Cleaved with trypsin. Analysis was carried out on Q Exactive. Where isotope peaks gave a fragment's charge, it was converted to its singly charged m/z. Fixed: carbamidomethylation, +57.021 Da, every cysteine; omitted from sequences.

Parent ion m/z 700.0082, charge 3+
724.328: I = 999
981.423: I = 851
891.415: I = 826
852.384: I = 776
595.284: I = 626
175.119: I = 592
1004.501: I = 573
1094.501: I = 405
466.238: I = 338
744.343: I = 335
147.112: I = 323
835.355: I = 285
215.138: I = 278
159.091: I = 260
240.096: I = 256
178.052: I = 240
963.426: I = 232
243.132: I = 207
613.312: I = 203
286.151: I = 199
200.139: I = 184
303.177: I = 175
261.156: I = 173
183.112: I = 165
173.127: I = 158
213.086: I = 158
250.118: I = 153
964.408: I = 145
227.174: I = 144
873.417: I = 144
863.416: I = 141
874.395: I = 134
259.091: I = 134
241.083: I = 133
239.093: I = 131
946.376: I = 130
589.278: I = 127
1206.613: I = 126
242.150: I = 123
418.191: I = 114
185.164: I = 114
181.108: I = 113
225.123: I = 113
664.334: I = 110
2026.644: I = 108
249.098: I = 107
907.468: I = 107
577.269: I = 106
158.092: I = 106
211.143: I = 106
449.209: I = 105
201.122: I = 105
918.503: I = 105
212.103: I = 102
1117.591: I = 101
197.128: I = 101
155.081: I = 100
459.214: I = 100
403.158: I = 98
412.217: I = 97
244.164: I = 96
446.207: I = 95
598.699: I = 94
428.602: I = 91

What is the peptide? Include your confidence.
LFNHTMFILEQEEYQR [99%]

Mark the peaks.
724.328 [y5]; 981.423 [y7]; 891.415 [b7]; 852.384 [y6]; 595.284 [y4]; 175.119 [y1]; 1004.501 [b8]; 1094.501 [y8]; 466.238 [y3]; 744.343 [b6]; 835.355 [y6-NH3]; 215.138 [LE-CO internal]; 963.426 [y7-H2O]; 243.132 [LE internal]; 613.312 [b5]; 286.151 [y2-NH3]; 303.177 [y2]; 261.156 [b2]; 964.408 [y7-NH3]; 227.174 [IL internal]; 873.417 [b7-H2O]; 863.416 [a7]; 874.395 [b7-NH3]; 259.091 [EE internal]; 241.083 [EE-H2O internal]; 225.123 [LE-H2O internal]; 577.269 [y4-H2O]; 158.092 [y1-NH3]; 449.209 [y3-NH3]; 1117.591 [b9]; 446.207 [b7 2+]

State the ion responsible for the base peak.
Peak at m/z 724.328, assigned y5: the last 5 residues (EEYQR), charge 1+.

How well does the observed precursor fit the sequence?
Theoretical m/z 700.0069; mass error +1.8 ppm.

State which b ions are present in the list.
b2, b5, b6, b7, b8 and b9.